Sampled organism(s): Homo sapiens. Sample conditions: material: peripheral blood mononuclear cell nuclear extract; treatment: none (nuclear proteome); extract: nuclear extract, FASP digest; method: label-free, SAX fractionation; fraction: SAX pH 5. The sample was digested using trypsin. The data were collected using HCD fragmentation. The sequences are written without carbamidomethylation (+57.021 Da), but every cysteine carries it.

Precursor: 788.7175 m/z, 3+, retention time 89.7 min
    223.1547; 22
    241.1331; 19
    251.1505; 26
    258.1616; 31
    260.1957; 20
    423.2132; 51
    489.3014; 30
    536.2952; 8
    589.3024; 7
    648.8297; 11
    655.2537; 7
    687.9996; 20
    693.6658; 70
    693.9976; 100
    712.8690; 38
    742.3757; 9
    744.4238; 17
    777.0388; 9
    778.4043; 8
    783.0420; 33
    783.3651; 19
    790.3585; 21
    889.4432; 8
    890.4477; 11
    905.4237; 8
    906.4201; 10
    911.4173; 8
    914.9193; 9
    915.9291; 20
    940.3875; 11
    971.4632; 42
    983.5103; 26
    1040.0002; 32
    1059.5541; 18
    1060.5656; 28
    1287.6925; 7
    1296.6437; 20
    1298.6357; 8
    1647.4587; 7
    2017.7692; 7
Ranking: {"WVHLECDKPTDHELDTQLK": 0.90}
Elemental formula: C103H158N28O34S | Calculated monoisotopic mass: 2363.1216 Da | Precursor mass error: +3.8 ppm | Matched intensity: 68% | Cleavages seen: 8 of 18 | Order not shown by the fragments: W1-V2, E5-D7, P9-D11, H12-D15, T16-Q17, L18-K19
Labelled peaks: 223.1547 internal-HL-CO, 251.1505 internal-HL, 258.1616 a2, 260.1957 y2, 423.2132 b3, 489.3014 y4, 536.2952 b4, 648.8297 y11²⁺, 693.6658 y17³⁺, 693.9976 y17³⁺ isotope, 712.8690 y12²⁺, 783.0420 p-NH3³⁺, 914.9193 y15²⁺, 940.3875 b7, 971.4632 y16²⁺, 983.5103 y8, 1040.0002 y17²⁺, 1296.6437 y11